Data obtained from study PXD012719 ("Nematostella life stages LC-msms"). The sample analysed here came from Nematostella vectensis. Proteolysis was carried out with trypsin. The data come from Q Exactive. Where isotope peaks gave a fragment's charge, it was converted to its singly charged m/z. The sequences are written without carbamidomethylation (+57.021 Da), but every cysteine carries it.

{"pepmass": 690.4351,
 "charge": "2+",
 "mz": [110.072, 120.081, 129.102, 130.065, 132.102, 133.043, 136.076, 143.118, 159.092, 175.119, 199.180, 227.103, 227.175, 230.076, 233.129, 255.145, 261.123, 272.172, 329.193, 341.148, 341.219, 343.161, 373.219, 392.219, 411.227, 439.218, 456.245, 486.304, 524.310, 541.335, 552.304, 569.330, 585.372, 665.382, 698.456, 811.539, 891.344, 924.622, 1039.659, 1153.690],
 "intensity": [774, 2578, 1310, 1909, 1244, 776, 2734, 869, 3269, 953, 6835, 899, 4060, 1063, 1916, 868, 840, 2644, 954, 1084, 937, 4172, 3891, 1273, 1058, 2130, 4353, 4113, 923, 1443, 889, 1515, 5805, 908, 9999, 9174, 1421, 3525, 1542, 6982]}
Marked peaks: y6 at 698.456 | y7 at 811.539 | y10 at 1153.690 | a2 at 199.180 | y5 at 585.372 | b4 at 456.245 | internal-LND at 343.161 | y4 at 486.304 | b2 at 227.175 | y3 at 373.219 | y8 at 924.622 | y2 at 272.172 | b4-NH3 at 439.218 | y9 at 1039.659 | b5 at 569.330 | a5 at 541.335 | internal-ND at 230.076 | y1 at 175.119 | b3 at 341.219 | b6-NH3 at 665.382 | b5-NH3 at 552.304 | y2-NH3 at 255.145
Best candidate: LLNDLLLVLTPR
Est. probability: 0.99
Lower-ranked matches: none in contention
Modifications: none
Formula: C64H114N16O17
Theoretical neutral mass: 1378.8548 Da
Explained intensity: 75%
Cleavages seen: 10 of 11
Protein match: Clathrin heavy chain (NEMVEDRAFT_v1g163153, A7RVC0)
Residues: 1419-1430
Measured neutral mass: 1378.856 Da
Cleavage: one end was not made by the enzyme
Order not fixed by the main ion series: none